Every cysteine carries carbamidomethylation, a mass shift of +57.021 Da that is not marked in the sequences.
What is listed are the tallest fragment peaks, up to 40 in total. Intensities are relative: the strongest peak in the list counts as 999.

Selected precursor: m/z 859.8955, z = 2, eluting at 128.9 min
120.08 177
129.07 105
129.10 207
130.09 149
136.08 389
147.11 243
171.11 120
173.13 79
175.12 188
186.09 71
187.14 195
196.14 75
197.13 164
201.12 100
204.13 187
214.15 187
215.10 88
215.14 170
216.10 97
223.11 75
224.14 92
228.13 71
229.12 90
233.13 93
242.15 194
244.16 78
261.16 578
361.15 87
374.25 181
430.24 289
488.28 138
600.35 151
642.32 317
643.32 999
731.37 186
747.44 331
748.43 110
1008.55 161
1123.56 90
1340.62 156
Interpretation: YSQGCDGGFPYLIGGK (prob. 99%)
PTMs: only the fixed ones
Monoisotopic mass: 1717.7770 Da
Precursor mass error: -0.3 ppm
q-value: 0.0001
Protein: Dipeptidyl peptidase 1 (CTSC, H0ZRP9)
Protein positions: 355-370
Taxon: Taeniopygia guttata
Neutral mass: 1717.776 Da
Order not fixed by the main ion series: Y1-Q3, C5-D6, G7-F9, P10-L12
Annotated peaks: y(3)+ at 261.16, Imm-Y at 136.08, y(7)+ at 747.44, y(12)++ at 642.32, y(1)+ at 147.11, y(1)-H2O+ at 129.10, y(2)+ at 204.13, y(4)+ at 374.25, Imm-F at 120.08, y(10)+ at 1008.55, y(13)+ at 1340.62, y(1)-NH3+ at 130.09, int. IG at 171.11, int. SQ at 216.10, b(3)-H2O+ at 361.15, a(2)+ at 223.11, int. IGG at 228.13, int. QG at 186.09

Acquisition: The analysed material came from Taeniopygia guttata. Experimental condition: run type: fraction series; extract: RIPA buffer protein extract, SDS-PAGE in-gel tryptic digest. The protease here was trypsin. Instrument used: Q Exactive. Fragmentation used: HCD.